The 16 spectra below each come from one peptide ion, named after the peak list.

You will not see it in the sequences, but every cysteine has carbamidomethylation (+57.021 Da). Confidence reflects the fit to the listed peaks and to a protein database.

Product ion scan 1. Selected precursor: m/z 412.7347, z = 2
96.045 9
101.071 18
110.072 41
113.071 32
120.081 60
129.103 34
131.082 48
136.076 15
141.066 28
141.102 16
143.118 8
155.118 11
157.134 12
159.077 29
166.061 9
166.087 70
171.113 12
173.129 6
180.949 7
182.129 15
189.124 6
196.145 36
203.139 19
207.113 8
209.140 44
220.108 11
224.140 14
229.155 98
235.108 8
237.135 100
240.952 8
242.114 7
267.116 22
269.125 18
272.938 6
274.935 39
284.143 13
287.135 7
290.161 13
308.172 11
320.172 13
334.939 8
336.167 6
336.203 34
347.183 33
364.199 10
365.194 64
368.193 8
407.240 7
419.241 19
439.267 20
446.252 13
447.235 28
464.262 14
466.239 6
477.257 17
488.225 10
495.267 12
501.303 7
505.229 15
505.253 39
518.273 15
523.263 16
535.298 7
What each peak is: y2 (203.139) | y4 (439.267) | b2 (159.077) | b3 (287.135) | b5 (523.263) | b2-H2O (141.066) | b3-H2O (269.125) | b4-H2O (368.193) | b5-H2O (505.253) | a2 (131.082) | a5 (495.267) | internal HVA (308.172) | internal VHV (336.203) | internal QVH (365.194) | internal VHVA (407.240) | internal QVHV (464.262) | internal TQVH (466.239) | immonium Q (101.071) | immonium H (110.072)
Best match: GTQVHVAL, 99%
Species: Caenorhabditis elegans | Stretches of unproven order: G1-T2, A7-L8

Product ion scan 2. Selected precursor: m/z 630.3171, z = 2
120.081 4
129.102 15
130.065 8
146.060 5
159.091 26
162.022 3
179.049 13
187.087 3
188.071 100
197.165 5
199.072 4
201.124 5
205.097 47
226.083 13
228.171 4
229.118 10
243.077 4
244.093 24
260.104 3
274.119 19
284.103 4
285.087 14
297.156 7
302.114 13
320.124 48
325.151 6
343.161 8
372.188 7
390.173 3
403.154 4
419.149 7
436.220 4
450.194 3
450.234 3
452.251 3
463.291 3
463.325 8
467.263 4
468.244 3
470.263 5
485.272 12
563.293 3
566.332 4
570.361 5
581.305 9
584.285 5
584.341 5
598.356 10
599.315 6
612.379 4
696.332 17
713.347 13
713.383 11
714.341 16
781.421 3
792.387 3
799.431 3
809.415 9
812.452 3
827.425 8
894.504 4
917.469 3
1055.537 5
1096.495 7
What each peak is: y1 (205.097) | y2 (320.124) | y7 (917.469) | b2 (244.093) | b3 (343.161) | b5 (599.315) | b6 (714.341) | b7 (827.425) | b9 (1055.537) | y1-H2O (187.087) | y2-H2O (302.114) | y7-H2O++ (450.234) | b2-H2O (226.083) | b3-H2O (325.151) | b5-H2O (581.305) | b6-H2O (696.332) | b7-H2O (809.415) | a7 (799.431) | internal DL-CO (201.124) | internal VK (228.171) | internal DL (229.118) | internal KQD (372.188) | internal QDLL (470.263) | internal KQDL (485.272) | immonium W (159.091)
Best match: ENVKQDLLDW, 99%
Species: Caenorhabditis elegans | Stretches of unproven order: E1-N2, K4-Q5

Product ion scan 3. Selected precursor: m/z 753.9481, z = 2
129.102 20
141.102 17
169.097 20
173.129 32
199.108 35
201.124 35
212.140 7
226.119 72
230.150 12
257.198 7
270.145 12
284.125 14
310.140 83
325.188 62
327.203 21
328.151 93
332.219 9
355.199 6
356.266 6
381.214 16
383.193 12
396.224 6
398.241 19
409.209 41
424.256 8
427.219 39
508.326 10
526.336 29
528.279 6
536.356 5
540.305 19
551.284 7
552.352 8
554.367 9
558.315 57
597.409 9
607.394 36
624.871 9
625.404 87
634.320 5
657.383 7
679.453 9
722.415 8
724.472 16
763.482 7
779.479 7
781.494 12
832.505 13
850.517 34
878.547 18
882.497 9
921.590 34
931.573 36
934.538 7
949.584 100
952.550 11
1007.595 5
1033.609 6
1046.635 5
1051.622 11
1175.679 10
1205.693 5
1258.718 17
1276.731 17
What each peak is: y3 (332.219) | y5 (558.315) | y6 (657.383) | y8 (882.497) | b2 (169.097) | b3 (270.145) | b4 (398.241) | b5 (526.336) | b6 (625.404) | b8 (850.517) | b9 (949.584) | b10 (1046.635) | b11 (1175.679) | b12 (1276.731) | y5-H2O (540.305) | b4-NH3 (381.214) | b5-H2O (508.326) | b6-H2O (607.394) | b8-H2O (832.505) | b9-H2O (931.573) | b12-H2O (1258.718) | a2 (141.102) | a6 (597.409) | a9 (921.590) | internal TV-CO (173.129) | internal PT (199.108) | internal TV (201.124) | internal TK-H2O (212.140) | internal PQ (226.119) | internal TK (230.150) | internal KK (257.198) | internal PET-H2O (310.140) | internal VPQ (325.188) | internal PTK (327.203) | internal PET (328.151) | internal KKV (356.266) | internal VPQV (424.256) | internal VPET (427.219) | internal PQVPE (551.284) | internal PTKKV (554.367)
Best match: APTKKVPQVPETVL, 99%
Species: Caenorhabditis elegans | Stretches of unproven order: A1-P2, P7-Q8, V13-L14

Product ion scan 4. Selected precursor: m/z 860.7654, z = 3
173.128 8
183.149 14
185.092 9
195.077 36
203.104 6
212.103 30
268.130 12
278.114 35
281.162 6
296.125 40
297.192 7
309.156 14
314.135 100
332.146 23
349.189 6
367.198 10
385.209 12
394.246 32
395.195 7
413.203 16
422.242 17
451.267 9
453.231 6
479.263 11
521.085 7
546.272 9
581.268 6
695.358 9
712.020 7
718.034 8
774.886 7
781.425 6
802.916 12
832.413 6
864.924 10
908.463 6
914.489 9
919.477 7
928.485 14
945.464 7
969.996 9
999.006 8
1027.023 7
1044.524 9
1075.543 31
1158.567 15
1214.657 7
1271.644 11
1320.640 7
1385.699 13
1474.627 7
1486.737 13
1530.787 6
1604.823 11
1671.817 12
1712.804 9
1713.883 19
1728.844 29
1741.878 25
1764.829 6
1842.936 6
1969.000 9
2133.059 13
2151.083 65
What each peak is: y2 (296.125) | y4 (546.272) | y7 (945.464) | y8 (1044.524) | y9 (1158.567) | y10 (1271.644) | y11 (1385.699) | y12 (1486.737) | y14 (1671.817) | y15 (1728.844) | y15++ (864.924) | y17++ (969.996) | y19++ (1027.023) | y20++ (1075.543) | b3 (332.146) | y2-H2O (278.114) | y20-NH3 (2133.059) | b3-H2O (314.135) | b4-H2O (413.203) | a2 (203.104) | internal PGG (212.103) | internal PGGP (309.156) | internal PGGPI (422.242) | internal PGGPIG (479.263)
Best match: ETTVPGGPIGGQTNINVRNEHLNY, 99%
Species: Caenorhabditis elegans | Stretches of unproven order: E1-T3, P8-I9, G11-Q12, R18-E20, H21-L22, N23-Y24

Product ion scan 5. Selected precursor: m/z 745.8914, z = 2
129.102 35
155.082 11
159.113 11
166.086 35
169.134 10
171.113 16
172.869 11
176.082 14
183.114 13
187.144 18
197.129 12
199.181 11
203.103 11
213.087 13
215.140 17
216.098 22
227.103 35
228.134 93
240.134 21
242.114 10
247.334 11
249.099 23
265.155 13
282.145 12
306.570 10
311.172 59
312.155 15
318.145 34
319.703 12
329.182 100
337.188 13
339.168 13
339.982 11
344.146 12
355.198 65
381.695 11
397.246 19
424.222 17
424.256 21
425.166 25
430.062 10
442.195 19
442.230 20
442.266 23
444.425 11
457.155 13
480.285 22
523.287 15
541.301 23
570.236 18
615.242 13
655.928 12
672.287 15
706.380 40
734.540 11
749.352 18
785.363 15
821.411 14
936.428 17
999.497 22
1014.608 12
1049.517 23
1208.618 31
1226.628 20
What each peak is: y1 (166.086) | y2 (265.155) | y4 (480.285) | y6 (706.380) | y7 (821.411) | y8 (936.428) | y9 (1049.517) | b2 (228.134) | b3 (329.182) | b4 (442.266) | b11 (1226.628) | b3-H2O (311.172) | b3-NH3 (312.155) | b4-H2O (424.256) | b11-H2O (1208.618) | internal PEK-H2O (337.188) | internal LDD (344.146) | internal PEK (355.198) | internal PEKS (442.230) | internal DDPE (457.155) | internal PEKSV (541.301)
Best match: INTLLDDPEKSVF, 99%
Species: Caenorhabditis elegans | Stretches of unproven order: I1-N2, P8-E9, K10-S11

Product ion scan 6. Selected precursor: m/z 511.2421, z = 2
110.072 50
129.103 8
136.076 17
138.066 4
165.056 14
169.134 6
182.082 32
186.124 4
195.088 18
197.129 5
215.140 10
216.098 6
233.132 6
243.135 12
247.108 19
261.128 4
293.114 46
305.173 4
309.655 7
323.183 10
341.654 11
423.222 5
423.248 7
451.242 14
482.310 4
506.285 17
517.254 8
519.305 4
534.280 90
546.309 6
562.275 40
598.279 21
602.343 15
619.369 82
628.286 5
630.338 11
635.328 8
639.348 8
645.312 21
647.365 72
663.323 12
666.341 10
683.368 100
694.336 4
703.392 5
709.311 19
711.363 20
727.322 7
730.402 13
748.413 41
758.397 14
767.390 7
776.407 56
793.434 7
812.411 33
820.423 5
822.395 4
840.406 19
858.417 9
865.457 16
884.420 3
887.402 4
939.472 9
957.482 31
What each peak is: y1 (182.082) | y7 (884.420) | b2 (195.088) | b3 (323.183) | b4 (451.242) | b5 (598.279) | b6 (711.363) | b7 (840.406) | y2-H2O (293.114) | y7-CH4SO (820.423) | b3-H2O (305.173) | b5-CH4SO (534.280) | b6-CH4SO (647.365) | b6-NH3 (694.336) | b7-CH4SO (776.407) | b7-H2O (822.395) | a4 (423.248) | a6 (683.368) | a7 (812.411) | immonium H (110.072) | immonium Y (136.076)
Best match: HGKQM[+15.9949]LEY, 99%
Species: Caenorhabditis elegans | Stretches of unproven order: none

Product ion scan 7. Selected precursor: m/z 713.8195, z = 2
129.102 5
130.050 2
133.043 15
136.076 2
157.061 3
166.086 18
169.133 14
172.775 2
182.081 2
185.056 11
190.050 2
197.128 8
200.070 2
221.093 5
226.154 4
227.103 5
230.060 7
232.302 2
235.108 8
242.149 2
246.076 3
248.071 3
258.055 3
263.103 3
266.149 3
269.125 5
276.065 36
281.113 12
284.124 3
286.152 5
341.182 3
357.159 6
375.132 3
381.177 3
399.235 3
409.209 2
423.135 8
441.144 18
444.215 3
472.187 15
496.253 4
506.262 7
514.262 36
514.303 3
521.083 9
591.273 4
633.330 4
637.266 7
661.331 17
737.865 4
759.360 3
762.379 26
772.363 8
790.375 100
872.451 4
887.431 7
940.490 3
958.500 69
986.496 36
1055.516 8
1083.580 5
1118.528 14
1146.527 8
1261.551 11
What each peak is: y1 (166.086) | y2 (281.113) | y3 (441.144) | y5 (637.266) | b2 (286.152) | b3 (399.235) | b4 (514.262) | b5 (661.331) | b6 (790.375) | b7 (887.431) | b7++ (444.215) | b8 (986.496) | b9 (1146.527) | b10 (1261.551) | y2-H2O (263.103) | y3-H2O (423.135) | b2-NH3 (269.125) | b4-H2O (496.253) | b6-H2O (772.363) | a6 (762.379) | a8 (958.500) | a9 (1118.528) | internal PV-CO (169.133) | internal PV (197.128) | internal EP (227.103) | internal CD-CO (248.071) | internal CD (276.065) | internal PVC (357.159) | internal VCD (375.132) | internal PVCD (472.187) | immonium C(cam) (133.043)
Best match: ERIDFEPVCDF, 99%
Species: Caenorhabditis elegans | Stretches of unproven order: E1-R2

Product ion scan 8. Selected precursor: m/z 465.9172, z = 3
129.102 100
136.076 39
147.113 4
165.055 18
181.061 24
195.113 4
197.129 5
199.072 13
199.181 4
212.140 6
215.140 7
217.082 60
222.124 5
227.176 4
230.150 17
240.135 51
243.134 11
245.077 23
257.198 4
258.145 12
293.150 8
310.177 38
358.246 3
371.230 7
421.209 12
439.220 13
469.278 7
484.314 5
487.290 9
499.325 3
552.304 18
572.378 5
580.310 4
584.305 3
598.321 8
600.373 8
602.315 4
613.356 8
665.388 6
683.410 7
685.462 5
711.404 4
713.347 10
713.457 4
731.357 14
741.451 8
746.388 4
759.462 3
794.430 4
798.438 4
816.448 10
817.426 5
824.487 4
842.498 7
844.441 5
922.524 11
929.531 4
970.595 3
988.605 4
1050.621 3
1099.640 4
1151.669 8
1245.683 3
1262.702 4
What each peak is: y2 (310.177) | y3 (439.220) | y4 (552.304) | y5 (665.388) | y6 (794.430) | y7 (922.524) | y8 (1050.621) | y9 (1151.669) | b2 (245.077) | b5 (602.315) | b6 (731.357) | b7 (844.441) | y2-NH3 (293.150) | y3-H2O (421.209) | y10-H2O (1262.702) | b5-H2O (584.305) | b6-H2O (713.347) | a2 (217.082) | a7 (816.448) | internal TKK (358.246) | internal KEI (371.230) | internal KEIL (484.314) | internal ETKK (487.290) | internal KKEI (499.325) | immonium Y (136.076)
Best match: DETKKEILEKY, 99%
Species: Caenorhabditis elegans | Stretches of unproven order: D1-E2, K10-Y11

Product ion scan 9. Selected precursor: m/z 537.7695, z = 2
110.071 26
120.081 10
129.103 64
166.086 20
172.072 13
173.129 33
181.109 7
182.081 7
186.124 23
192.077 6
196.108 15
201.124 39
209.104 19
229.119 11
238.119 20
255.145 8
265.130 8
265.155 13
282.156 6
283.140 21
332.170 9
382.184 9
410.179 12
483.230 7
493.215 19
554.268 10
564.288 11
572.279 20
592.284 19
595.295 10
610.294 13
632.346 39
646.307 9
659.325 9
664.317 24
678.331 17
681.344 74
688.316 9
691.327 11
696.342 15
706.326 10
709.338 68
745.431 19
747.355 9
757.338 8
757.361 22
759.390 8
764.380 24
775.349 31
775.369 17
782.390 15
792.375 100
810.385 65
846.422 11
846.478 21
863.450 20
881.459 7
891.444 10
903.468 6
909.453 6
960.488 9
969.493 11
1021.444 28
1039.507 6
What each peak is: y1 (166.086) | y2 (265.155) | y7 (775.369) | y8 (903.468) | y9 (960.488) | b2 (172.072) | b6 (572.279) | b7 (709.338) | b8 (810.385) | b9 (909.453) | y7-H2O (757.361) | b3-H2O (282.156) | b3-NH3 (283.140) | b6-H2O (554.268) | b7-H2O (691.327) | b8-H2O (792.375) | b9-H2O (891.444) | a7 (681.344) | a8 (782.390) | a9 (881.459) | internal GNTH (410.179) | immonium H (110.071) | immonium F (120.081)
Best match: NGKGNTHTVF, 99%
Species: Caenorhabditis elegans | Stretches of unproven order: G4-T6

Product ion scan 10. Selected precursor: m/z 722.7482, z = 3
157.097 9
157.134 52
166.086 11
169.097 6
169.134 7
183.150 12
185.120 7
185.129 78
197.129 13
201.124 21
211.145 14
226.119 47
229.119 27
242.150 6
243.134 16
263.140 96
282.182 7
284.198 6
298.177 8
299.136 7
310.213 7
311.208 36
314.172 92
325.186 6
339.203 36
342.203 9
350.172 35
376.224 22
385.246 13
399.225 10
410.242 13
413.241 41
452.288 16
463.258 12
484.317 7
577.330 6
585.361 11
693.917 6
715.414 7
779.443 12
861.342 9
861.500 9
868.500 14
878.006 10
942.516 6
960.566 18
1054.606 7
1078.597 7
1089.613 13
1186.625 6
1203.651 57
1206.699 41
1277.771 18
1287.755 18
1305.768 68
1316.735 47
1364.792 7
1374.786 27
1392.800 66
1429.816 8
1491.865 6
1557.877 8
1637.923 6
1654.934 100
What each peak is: y1 (166.086) | y2 (263.140) | y3 (350.172) | y5 (577.330) | y7 (861.500) | y8 (960.566) | y9 (1089.613) | y10 (1203.651) | y11 (1316.735) | y12 (1429.816) | y12++ (715.414) | y14 (1557.877) | y14++ (779.443) | y15 (1654.934) | b2 (185.129) | b3 (314.172) | b4 (413.241) | y10-NH3 (1186.625) | y16-H2O++ (868.500) | a2 (157.134) | a4 (385.246) | internal VP-CO (169.134) | internal VP (197.129) | internal EV-CO (201.124) | internal PGA (226.119) | internal EV (229.119) | internal GAI (242.150) | internal LE (243.134) | internal VPGA (325.186) | internal PGAI (339.203) | internal LEV (342.203) | internal PGAII (452.288)
Best match: ALEVVPGAIINEVRQKVSPF, 99%
Species: Caenorhabditis elegans | Stretches of unproven order: A1-L2, G7-A8, R14-Q15, K16-V17

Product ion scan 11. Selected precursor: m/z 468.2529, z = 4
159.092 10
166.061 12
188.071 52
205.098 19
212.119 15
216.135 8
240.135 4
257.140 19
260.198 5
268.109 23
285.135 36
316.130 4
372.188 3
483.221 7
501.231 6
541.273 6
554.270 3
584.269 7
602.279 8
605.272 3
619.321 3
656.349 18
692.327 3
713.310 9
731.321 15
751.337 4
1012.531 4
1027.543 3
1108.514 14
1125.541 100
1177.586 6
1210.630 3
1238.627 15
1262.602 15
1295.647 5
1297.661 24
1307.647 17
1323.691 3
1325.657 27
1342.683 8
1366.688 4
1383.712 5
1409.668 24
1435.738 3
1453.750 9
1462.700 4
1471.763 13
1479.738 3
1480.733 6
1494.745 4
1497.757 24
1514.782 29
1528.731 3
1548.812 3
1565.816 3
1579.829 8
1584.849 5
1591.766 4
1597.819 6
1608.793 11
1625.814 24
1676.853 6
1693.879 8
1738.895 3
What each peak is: b5 (656.349) | b8 (1012.531) | b11 (1383.712) | b12 (1497.757) | b13 (1625.814) | b14 (1738.895) | b11-NH3 (1366.688) | b12-H2O (1479.738) | b12-NH3 (1480.733) | b13-NH3 (1608.793) | a13 (1597.819)
Best match: RDRIDEARKENNQLL, 90%
Species: Caenorhabditis elegans | Stretches of unproven order: R1-D5, E6-R8, K9-N11

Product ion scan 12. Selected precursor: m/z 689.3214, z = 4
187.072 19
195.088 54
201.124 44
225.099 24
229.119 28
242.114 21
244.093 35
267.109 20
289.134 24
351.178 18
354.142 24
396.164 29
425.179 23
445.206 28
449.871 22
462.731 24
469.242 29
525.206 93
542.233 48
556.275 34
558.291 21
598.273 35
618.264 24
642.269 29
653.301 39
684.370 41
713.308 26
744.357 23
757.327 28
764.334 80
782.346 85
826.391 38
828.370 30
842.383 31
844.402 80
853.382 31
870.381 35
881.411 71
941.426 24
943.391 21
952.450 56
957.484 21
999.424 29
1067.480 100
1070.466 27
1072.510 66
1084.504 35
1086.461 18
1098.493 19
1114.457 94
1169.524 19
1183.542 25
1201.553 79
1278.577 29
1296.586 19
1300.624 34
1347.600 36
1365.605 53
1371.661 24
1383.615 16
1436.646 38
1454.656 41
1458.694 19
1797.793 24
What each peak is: y4 (469.242) | y5 (556.275) | y6 (684.370) | y7 (844.402) | y8 (957.484) | y9 (1072.510) | y10 (1201.553) | y11 (1300.624) | y12 (1371.661) | y13 (1458.694) | b2 (195.088) | b4 (396.164) | b5 (525.206) | b6 (653.301) | b7 (782.346) | b8 (881.411) | b9 (952.450) | b10 (1067.480) | b11++ (598.273) | b12 (1296.586) | b13 (1383.615) | b14 (1454.656) | b17 (1797.793) | y7-H2O (826.391) | y10-H2O (1183.542) | b7-H2O (764.334) | b12-H2O (1278.577) | b13-H2O (1365.605) | b14-H2O (1436.646) | internal AD (187.072) | internal EV-CO (201.124) | internal SH (225.099) | internal EV (229.119) | internal NE (244.093) | internal HE (267.109) | internal CK (289.134) | internal SHE (354.142) | internal SHEA (425.179)
Best match: HGSNEKEVADQTSAVEDICKSHEAL, 99%
Species: Caenorhabditis elegans | Stretches of unproven order: H1-G2, S3-N4, H22-L25

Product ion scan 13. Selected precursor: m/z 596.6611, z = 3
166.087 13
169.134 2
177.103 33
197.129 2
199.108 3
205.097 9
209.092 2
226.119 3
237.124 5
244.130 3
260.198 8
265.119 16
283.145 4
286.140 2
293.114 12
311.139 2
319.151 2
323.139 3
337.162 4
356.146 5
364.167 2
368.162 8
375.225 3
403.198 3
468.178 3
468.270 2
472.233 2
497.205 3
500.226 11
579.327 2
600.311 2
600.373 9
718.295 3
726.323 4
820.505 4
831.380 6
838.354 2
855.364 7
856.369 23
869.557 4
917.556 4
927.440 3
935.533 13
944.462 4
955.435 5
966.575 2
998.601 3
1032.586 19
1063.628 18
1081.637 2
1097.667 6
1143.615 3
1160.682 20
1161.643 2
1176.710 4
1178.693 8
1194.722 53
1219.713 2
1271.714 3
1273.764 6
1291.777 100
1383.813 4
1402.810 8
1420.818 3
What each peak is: y2 (260.198) | y3 (375.225) | y5 (600.373) | y7 (869.557) | y8 (998.601) | y9 (1097.667) | y10 (1194.722) | y11 (1291.777) | y12 (1420.818) | b2 (205.097) | b3 (368.162) | b4 (497.205) | y10-H2O (1176.710) | y11-H2O (1273.764) | y12-H2O (1402.810) | a2 (177.103) | internal PV-CO (169.134) | internal PV (197.129) | internal KD (244.130) | internal YE-CO (265.119) | internal FY-CO (283.145) | internal YE (293.114) | internal FY (311.139) | internal PPVER (579.327)
Best match: GFYEPPVERIPKDKL, 99%
Species: Caenorhabditis elegans | Stretches of unproven order: G1-F2, R9-I10, P11-K12, K14-L15

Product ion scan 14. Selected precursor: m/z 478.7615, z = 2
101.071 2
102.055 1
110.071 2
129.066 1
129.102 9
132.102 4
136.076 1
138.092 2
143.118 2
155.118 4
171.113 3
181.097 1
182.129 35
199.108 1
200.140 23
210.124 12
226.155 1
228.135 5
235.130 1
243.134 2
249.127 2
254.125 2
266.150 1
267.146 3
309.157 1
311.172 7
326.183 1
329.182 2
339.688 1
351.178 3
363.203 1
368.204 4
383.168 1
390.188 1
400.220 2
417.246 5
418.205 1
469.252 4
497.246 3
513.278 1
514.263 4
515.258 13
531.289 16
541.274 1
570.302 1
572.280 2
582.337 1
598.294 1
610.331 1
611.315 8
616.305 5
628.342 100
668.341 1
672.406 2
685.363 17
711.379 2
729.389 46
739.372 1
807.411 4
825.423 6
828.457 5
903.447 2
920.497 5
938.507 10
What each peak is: y1 (132.102) | y3 (417.246) | y4 (531.289) | y4++ (266.150) | y5 (628.342) | y6 (729.389) | y7 (828.457) | b2 (228.135) | b3 (329.182) | b7 (825.423) | y2-H2O (243.134) | y3-NH3 (400.220) | y4-H2O (513.278) | y4-NH3 (514.263) | y5-H2O (610.331) | y5-NH3 (611.315) | y6-H2O (711.379) | b2-H2O (210.124) | b3-H2O (311.172) | b6-H2O++ (339.688) | b7-H2O (807.411) | a1 (101.071) | a2 (200.140) | internal TP-CO (171.113) | internal TP-H2O (181.097) | internal TP (199.108) | internal PNR (368.204) | internal TPNR (469.252) | internal PNRE (497.246) | immonium E (102.055)
Best match: QVTPNREL, 99%
Species: Caenorhabditis elegans | Stretches of unproven order: R6-E7

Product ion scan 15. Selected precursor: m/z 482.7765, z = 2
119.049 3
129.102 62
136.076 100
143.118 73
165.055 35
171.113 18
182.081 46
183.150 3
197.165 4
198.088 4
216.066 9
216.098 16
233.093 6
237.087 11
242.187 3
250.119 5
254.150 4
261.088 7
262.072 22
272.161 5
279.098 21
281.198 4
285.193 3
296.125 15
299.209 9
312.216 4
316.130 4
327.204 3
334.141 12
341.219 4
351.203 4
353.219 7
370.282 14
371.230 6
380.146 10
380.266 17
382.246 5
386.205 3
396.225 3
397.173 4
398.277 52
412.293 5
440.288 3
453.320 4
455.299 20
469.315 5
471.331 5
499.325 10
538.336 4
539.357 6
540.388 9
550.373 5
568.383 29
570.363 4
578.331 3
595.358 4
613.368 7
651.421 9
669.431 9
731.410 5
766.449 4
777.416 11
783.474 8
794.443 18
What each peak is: y1 (182.081) | y2 (296.125) | y3 (397.173) | y7 (794.443) | b2 (171.113) | b3 (299.209) | b4 (398.277) | b5 (455.299) | b6 (568.383) | b7 (669.431) | b8 (783.474) | y2-NH3 (279.098) | y3-NH3 (380.146) | y7-NH3 (777.416) | b3-H2O (281.198) | b4-H2O (380.266) | b6-H2O (550.373) | b7-H2O (651.421) | b8-NH3 (766.449) | a2 (143.118) | a4 (370.282) | a6 (540.388) | internal TN-H2O (198.088) | internal TN (216.098) | internal LK (242.187) | internal GLT-H2O (254.150) | internal GLT (272.161) | internal KVG (285.193) | internal VGLT (371.230) | internal GLTN (386.205) | immonium Y (136.076)
Best match: GLKVGLTNY, 99%
Species: Caenorhabditis elegans | Stretches of unproven order: G1-L2

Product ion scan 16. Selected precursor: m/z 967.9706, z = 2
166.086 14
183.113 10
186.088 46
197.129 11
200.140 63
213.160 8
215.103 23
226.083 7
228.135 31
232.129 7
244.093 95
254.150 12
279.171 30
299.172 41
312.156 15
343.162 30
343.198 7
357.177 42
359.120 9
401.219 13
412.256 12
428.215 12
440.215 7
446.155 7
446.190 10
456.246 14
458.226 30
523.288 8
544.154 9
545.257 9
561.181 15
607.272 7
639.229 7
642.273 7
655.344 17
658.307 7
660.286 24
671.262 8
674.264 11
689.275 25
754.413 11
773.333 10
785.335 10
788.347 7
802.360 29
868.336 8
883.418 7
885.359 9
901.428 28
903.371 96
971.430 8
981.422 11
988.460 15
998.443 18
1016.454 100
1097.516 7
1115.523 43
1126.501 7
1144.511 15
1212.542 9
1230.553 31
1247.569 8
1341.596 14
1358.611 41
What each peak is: y1 (166.086) | y2 (279.171) | b2 (215.103) | b3 (343.198) | b4 (458.226) | b5 (545.257) | b6 (660.286) | b8 (903.371) | b9 (1016.454) | b10 (1115.523) | b11 (1230.553) | b12 (1358.611) | b4-H2O (440.215) | b6-H2O (642.273) | b8-H2O (885.359) | b9-H2O (998.443) | b10-H2O (1097.516) | b11-H2O (1212.542) | a9 (988.460) | internal AN (186.088) | internal NL-CO (200.140) | internal LV (213.160) | internal NE-H2O (226.083) | internal NL (228.135) | internal NE (244.093) | internal IAN (299.172) | internal VDQ (343.162) | internal NEL (357.177) | internal DNE (359.120) | internal IANL (412.256) | internal DQIA (428.215) | internal SDNE (446.155) | internal KDSD (446.190) | internal NELV (456.246)
Best match: DVKDSDNELVDQIANLF, 99%
Stretches of unproven order: D1-V2, N7-E8, I13-N15

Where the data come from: The sample originates from Caenorhabditis elegans. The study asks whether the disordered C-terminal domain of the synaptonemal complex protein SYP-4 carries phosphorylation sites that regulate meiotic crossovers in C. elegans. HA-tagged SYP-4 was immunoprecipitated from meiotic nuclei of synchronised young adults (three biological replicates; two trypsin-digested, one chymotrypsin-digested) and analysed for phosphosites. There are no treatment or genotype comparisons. Digestion of the proteins employed chymotrypsin.